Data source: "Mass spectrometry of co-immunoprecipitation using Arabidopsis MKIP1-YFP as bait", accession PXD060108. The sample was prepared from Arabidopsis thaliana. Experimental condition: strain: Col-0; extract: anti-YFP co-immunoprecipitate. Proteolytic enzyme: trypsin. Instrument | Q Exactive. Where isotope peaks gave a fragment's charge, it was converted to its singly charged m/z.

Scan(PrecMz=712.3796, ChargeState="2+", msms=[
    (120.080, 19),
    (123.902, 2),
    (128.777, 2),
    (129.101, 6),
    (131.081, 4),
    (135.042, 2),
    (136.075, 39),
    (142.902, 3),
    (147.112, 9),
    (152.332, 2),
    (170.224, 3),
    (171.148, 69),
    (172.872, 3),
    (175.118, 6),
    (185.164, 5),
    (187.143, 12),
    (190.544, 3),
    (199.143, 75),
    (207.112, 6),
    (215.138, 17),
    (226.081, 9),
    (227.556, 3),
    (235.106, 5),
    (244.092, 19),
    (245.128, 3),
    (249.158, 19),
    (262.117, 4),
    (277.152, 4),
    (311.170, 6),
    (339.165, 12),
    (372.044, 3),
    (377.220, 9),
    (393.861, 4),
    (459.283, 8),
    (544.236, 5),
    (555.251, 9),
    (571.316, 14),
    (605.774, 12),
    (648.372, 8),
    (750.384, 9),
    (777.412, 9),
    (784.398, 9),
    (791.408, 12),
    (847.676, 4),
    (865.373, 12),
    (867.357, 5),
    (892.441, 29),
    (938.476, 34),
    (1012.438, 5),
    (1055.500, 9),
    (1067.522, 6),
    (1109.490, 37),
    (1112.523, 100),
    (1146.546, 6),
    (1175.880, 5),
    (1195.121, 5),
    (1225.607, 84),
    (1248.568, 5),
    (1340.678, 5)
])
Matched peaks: {"y1 +K": 147.112, "y3 +MV": 377.220, "y6 +GTI": 648.372, "y7 +E": 777.412, "y8 +D": 892.441, "y9 +Y": 1055.500, "y10 +G": 1112.523, "y11 +I": 1225.607, "b2 +VV": 199.143, "y1-H2O": 129.101, "a2": 171.148, "internal TI-CO": 187.143, "internal TI": 215.138, "imm. Y": 136.075}
Shortlist: {"VVIGYDEGTIMVK": "99%"}
Modifications: none; Calculated monoisotopic mass: 1422.7429 Da; Error: +1.3 ppm; Residues the ladder does not order: G8-I10, M11-V12